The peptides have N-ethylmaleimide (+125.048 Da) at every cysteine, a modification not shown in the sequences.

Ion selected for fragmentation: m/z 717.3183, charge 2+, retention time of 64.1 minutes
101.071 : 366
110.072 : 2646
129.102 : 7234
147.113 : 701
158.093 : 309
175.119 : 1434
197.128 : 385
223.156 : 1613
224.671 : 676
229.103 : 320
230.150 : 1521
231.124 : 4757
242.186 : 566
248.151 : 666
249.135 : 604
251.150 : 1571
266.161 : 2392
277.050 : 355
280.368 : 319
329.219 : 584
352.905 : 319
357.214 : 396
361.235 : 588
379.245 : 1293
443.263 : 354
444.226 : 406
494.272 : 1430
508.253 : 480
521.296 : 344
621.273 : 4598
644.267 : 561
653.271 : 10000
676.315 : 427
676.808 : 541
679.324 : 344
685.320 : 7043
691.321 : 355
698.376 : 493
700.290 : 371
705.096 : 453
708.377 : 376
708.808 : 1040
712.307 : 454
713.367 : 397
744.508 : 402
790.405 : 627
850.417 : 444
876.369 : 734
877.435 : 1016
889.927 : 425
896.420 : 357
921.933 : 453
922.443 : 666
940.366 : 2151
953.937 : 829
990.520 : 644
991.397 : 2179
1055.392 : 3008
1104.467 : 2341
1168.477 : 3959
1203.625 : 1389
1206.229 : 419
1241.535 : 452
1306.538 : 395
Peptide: KHIDCGM(+15.99)GFER (secure, 99%)
Error: -0.5 ppm
Share of listed intensity explained: 57%
Cleavages seen: 7 of 10
Stretches of unproven order: G6-M7, G8-E10
Peak labels:
* 175.119 = y1
* 508.253 = y4
* 712.307 = y6
* 940.366 = y7
* 1055.392 = y8
* 1168.477 = y9
* 653.271 = y10²⁺
* 266.161 = b2
* 379.245 = b3
* 494.272 = b4
* 158.093 = y1-NH3
* 876.369 = y7-CH4SO
* 991.397 = y8-CH4SO
* 1241.535 = y10-CH4SO
* 621.273 = y10-CH4SO²⁺
* 644.267 = y10-H2O²⁺
* 248.151 = b2-H2O
* 249.135 = b2-NH3
* 361.235 = b3-H2O
* 685.320 = prec-CH4SO²⁺
* 708.808 = prec-NH3²⁺
* 110.072 = immonium H

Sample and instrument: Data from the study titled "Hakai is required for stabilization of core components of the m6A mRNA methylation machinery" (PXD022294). Sample species: Drosophila melanogaster. Sample details: strain: S2R+; material: cells; genotype: control knockdown (lacZ dsRNA). Proteins were cut into peptides with trypsin. Tandem mass spectra were obtained on Q Exactive Plus by means of HCD fragmentation.